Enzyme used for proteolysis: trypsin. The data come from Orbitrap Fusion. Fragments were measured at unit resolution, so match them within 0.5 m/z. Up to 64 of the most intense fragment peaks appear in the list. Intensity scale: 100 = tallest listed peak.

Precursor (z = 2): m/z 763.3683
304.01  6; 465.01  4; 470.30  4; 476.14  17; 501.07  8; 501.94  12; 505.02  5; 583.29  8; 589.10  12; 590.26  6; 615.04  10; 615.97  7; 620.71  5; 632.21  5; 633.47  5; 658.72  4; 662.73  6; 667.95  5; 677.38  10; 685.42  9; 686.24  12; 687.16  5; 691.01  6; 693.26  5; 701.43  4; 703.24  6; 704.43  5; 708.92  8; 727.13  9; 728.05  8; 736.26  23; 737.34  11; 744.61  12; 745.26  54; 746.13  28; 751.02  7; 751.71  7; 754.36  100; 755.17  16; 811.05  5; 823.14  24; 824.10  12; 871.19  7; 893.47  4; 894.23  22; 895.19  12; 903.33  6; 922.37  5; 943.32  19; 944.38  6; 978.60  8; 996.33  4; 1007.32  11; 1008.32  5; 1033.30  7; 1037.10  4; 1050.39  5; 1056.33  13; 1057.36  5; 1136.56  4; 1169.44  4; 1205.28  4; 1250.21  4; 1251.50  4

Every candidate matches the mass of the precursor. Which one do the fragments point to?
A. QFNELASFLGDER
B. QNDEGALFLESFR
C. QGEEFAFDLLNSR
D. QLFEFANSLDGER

Answer: A
Series b and y, matched ions: 12 for A, 2 for B, 2 for C and 7 for D.

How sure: 0.99
Annotation: 754.36 (parent-H2O++); 823.14 (y7); 736.26 (y6); 894.23 (y8); 476.14 (y4); 589.10 (y5); 824.10 (y7 13C); 501.94 (b4-NH3); 686.24 (b6-NH3); 895.19 (y8 13C); 737.34 (y6 13C); 1007.32 (y9); 615.04 (b5-NH3); 501.07 (b4-H2O); 1033.30 (b9-NH3); 590.26 (y5 13C); 304.01 (y2); 703.24 (b6); 687.16 (b6-NH3 13C); 632.21 (b5); 1008.32 (y9 13C); 1050.39 (b9)